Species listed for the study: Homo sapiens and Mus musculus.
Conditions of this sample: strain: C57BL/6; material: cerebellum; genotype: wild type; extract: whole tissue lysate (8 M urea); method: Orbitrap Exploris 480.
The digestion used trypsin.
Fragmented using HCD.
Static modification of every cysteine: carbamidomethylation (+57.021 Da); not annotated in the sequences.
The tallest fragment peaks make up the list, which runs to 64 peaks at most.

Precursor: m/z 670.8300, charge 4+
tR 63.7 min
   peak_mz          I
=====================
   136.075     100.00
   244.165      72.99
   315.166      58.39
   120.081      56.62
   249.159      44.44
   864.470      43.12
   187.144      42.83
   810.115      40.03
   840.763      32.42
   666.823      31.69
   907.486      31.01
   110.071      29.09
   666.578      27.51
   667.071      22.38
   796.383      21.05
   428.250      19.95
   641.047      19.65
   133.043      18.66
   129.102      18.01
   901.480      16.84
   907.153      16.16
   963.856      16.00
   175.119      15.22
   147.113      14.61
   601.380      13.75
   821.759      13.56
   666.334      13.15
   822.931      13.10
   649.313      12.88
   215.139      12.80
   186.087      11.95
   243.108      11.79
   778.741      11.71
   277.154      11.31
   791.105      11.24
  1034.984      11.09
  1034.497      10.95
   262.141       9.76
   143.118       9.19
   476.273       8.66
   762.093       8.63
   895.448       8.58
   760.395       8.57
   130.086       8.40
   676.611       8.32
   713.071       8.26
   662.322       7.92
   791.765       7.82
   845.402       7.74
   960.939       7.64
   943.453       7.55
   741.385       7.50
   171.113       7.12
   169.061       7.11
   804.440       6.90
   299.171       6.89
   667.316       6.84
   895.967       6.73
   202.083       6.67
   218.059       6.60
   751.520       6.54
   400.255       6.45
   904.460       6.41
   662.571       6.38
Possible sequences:
  CGEIREQYGIQRVEAMFHTLDK (almost certain)
Calculated monoisotopic mass: 2679.2897 Da
Precursor error: +0.4 ppm
Matched intensity: 43%
Backbone bonds with an ion: 11 of 21
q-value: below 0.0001
Fragment annotation:
H immonium	110.071
F immonium	120.081
y1-H2O+	129.102
y1-NH3+	130.086
a1+	133.043
Y immonium	136.075
y1+	147.113
b2+	218.059
y2+	262.141
internal-GIQ	299.171
y4+	476.273
precursor-H2O++++	666.334
precursor-NH3++++	666.578
precursor-NH3++++ M+1	666.823
precursor-NH3++++ M+2	667.071
precursor-NH3++++ M+3	667.316
y6+	760.395
y19+++	778.741
y20+++	821.759
y14++	822.931
y21+++	840.763
b21+++	845.402
b15++	895.448
y15++	904.460
b16++	960.939
b17++	1034.497